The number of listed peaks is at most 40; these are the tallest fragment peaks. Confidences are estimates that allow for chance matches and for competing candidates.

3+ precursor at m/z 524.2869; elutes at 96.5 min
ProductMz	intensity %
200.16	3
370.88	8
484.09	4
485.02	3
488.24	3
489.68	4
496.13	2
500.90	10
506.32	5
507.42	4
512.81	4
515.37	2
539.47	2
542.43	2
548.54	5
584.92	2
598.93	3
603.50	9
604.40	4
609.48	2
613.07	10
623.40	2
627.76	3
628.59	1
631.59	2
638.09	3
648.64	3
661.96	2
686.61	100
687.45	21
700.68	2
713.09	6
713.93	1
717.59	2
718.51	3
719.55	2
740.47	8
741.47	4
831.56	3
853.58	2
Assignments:
200.16 b2
370.88 y6^2
484.09 y8^2
488.24 y4
500.90 y12^3
542.43 b9^2
548.54 y9^2
598.93 b10^2
603.50 y5
604.40 y5 isotope
613.07 y10^2
648.64 b11^2
686.61 y11^2
713.09 b12^2
718.51 b6
719.55 b6 isotope
740.47 y6
741.47 y6 isotope
831.56 b7
853.58 y7
Proposed sequence: AKFEELIHDLVEK, very high, 99%
Mods: none
Molecular formula: C72H115N17O22
Mass error: -0.9 ppm
Explained intensity: 73%
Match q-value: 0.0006
Protein's organism: Butyrivibrio fibrisolvens
Neutral mass: 1569.839 Da

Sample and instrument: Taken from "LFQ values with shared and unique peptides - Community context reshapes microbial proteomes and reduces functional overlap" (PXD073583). The sample: medium: YCFA medium. Proteins were proteolysed with trypsin. The fragmentation method was CID. Fragment tolerance: 0.5 m/z.